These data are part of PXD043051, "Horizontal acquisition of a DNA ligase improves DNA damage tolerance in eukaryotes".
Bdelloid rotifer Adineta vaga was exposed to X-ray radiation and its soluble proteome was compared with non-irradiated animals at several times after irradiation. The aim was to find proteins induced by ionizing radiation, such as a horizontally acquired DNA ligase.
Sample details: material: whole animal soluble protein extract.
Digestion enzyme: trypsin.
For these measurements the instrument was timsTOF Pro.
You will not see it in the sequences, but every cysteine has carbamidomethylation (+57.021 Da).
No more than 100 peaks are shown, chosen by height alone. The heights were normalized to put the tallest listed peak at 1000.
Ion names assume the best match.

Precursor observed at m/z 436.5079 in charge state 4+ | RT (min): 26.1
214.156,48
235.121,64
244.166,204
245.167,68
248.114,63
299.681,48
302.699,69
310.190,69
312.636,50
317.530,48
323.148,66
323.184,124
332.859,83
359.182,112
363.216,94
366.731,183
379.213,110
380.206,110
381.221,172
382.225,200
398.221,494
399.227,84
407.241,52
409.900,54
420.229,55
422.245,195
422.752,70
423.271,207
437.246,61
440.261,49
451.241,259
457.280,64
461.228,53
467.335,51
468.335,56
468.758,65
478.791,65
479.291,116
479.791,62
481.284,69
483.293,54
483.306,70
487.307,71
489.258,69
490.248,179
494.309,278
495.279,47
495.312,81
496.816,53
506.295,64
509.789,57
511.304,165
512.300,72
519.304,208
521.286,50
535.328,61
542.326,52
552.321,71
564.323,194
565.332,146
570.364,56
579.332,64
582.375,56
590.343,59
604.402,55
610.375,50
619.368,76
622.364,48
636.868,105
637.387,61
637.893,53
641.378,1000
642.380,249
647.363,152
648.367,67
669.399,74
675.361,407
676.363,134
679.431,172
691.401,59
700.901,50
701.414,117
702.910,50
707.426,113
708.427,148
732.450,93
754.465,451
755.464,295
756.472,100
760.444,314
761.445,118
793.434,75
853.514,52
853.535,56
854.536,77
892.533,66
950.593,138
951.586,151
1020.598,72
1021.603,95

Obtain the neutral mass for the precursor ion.
1742.002 Da, found by subtracting 1.00728 from the m/z and multiplying the difference by 4.

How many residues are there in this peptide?
16 residues long.

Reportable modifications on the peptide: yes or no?
Nope.

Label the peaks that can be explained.
244.166: y2, 245.167: y2 M+1, 317.530: y8+++, 323.148: internal GAHG, 323.184: internal HGK, 363.216: y3-H2O, 381.221: y3, 398.221: internal FLH, 399.227: internal FLH M+1, 457.280: internal PVIF, 494.309: y4, 495.279: b10++, 495.312: y4 M+1, 511.304: internal IFLH, 570.364: internal PVIFL, 641.378: y5, 642.380: y5 M+1, 700.901: y13++, 707.426: internal PVIFLH, 754.465: y6, 755.464: y6 M+1, 756.472: y6 M+2, 793.434: b8, 853.535: y7, 950.593: y8

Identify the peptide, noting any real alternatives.
  TQIGAHGKPVIFLHPK, 0.99

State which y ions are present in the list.
y2, y3, y4, y5, y6, y7, y8 and y13.

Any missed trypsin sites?
Count: 0.

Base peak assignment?
m/z 641.378 is identified as y5, representing the last 5 residues (FLHPK), charge 1+.